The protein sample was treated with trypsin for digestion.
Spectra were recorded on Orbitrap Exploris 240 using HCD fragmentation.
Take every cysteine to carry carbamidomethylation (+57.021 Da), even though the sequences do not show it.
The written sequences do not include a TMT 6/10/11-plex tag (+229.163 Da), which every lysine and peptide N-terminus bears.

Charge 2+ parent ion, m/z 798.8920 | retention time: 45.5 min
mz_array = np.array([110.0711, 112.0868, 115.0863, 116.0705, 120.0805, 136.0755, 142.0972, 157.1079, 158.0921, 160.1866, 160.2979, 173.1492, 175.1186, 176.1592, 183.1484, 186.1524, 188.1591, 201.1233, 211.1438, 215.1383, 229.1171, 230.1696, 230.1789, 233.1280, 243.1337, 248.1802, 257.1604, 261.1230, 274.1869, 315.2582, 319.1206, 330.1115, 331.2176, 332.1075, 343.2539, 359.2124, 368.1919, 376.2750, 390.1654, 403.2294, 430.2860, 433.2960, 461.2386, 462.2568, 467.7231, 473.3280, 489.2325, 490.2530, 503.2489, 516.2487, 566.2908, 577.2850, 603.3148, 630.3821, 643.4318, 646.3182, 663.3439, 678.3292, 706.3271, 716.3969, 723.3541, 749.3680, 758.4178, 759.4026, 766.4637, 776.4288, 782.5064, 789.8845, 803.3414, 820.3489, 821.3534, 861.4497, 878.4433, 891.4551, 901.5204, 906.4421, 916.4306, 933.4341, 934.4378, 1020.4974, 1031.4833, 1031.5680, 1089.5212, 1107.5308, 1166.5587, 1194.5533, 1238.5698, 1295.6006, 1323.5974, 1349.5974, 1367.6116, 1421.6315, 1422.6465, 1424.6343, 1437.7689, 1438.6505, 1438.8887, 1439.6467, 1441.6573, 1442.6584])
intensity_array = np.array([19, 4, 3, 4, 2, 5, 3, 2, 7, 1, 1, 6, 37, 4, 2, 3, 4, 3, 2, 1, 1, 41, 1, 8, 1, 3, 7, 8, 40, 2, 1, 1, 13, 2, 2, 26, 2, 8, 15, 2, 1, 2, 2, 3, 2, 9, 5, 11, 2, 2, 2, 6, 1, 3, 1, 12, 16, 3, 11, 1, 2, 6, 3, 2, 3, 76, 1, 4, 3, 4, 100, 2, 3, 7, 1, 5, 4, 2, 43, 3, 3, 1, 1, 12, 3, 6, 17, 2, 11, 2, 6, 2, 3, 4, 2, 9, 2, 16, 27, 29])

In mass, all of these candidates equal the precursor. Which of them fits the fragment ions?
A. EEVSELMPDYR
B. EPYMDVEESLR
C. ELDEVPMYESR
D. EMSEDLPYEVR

Chosen: D (EMSEDLPYEVR). Per candidate, the matched b and y ions number 4 for A, 4 for B, 4 for C and 19 for D.

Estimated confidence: 0.99
Fragment assignments:
m/z 821.3534: b5
m/z 776.4288: y6
m/z 934.4378: b6
m/z 230.1696: cleaved tag
m/z 274.1869: y2
m/z 175.1186: y1
m/z 359.2124: b1
m/z 1238.5698: y10
m/z 663.3439: y5
m/z 390.1654: PYE internal
m/z 331.2176: a1
m/z 646.3182: y5-NH3
m/z 1107.5308: y9
m/z 706.3271: b4
m/z 490.2530: b2
m/z 1323.5974: b9
m/z 233.1280: PY-CO internal
m/z 261.1230: PY internal
m/z 158.0921: y1-NH3
m/z 257.1604: y2-NH3
m/z 891.4551: y7
m/z 1194.5533: b8
m/z 577.2850: b3
m/z 906.4421: a6
m/z 136.0755: imm(Y)
m/z 489.2325: DLPY internal
m/z 789.8845: p-H2O²⁺
m/z 112.0868: imm(R-NH3)
m/z 916.4306: b6-H2O
m/z 1031.4833: b7
m/z 201.1233: DL-CO internal
m/z 678.3292: a4
m/z 462.2568: a2
m/z 1020.4974: y8
m/z 803.3414: b5-H2O
m/z 758.4178: y6-H2O
m/z 1166.5587: a8
m/z 759.4026: y6-NH3
m/z 183.1484: LP-CO internal
m/z 211.1438: LP internal
m/z 1295.6006: a9
m/z 332.1075: SED internal
m/z 566.2908: y4
m/z 157.1079: y1-H2O
m/z 403.2294: y3
m/z 503.2489: LPYE internal
m/z 1089.5212: y9-H2O
m/z 229.1171: DL internal